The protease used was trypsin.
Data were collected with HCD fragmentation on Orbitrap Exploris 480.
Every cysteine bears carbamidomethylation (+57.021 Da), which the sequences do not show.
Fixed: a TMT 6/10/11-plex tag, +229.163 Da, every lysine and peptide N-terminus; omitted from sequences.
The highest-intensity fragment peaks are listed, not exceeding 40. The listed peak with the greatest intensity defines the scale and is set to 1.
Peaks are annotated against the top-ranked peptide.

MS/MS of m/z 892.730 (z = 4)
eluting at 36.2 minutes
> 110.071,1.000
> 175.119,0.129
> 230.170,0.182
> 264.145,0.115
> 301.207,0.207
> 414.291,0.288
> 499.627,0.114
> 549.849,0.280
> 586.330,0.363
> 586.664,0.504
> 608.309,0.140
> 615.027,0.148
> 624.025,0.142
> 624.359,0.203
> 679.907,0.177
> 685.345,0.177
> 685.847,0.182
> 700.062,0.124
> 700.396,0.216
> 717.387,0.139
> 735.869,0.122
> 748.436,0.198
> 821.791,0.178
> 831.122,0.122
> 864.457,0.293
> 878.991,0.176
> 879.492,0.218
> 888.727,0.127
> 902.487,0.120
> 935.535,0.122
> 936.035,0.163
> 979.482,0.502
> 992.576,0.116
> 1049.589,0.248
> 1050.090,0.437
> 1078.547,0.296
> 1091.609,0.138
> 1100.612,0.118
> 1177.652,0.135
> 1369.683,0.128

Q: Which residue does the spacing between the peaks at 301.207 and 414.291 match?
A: Delta = 113.084; match: leucine or isoleucine (L/I) (residue mass 113.084).

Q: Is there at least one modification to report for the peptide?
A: Modifications to report: none.

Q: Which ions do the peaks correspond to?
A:
m/z 110.071: immonium H
m/z 175.119: y1
m/z 230.170: whole tag
m/z 301.207: b1
m/z 414.291: b2
m/z 549.849: b6²⁺
m/z 586.330: b11³⁺
m/z 586.664: b11³⁺ iso1
m/z 608.309: y10²⁺
m/z 624.025: b12³⁺
m/z 624.359: b12³⁺ iso1
m/z 679.907: b8²⁺
m/z 685.345: y12²⁺
m/z 685.847: y12²⁺ iso1
m/z 700.062: b14³⁺
m/z 700.396: b14³⁺ iso1
m/z 717.387: y6
m/z 735.869: y13²⁺
m/z 748.436: b9²⁺
m/z 864.457: y7
m/z 878.991: b11²⁺
m/z 879.492: b11²⁺ iso1
m/z 935.535: b12²⁺
m/z 936.035: b12²⁺ iso1
m/z 979.482: y8
m/z 1049.589: b14²⁺
m/z 1050.090: b14²⁺ iso1
m/z 1078.547: y9
m/z 1091.609: b15-NH3²⁺
m/z 1369.683: y12

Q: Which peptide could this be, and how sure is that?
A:
1. ALPETKPYHFNIIDTPGHVDFTVEVNR - 0.99

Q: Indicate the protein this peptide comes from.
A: Elongation factor G (fusA, A0A411DNN3, Chryseobacterium indologenes), residues 79 to 105.

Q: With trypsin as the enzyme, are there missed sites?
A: No.

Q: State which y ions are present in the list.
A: y1, y6, y7, y8, y9, y10, y12 and y13.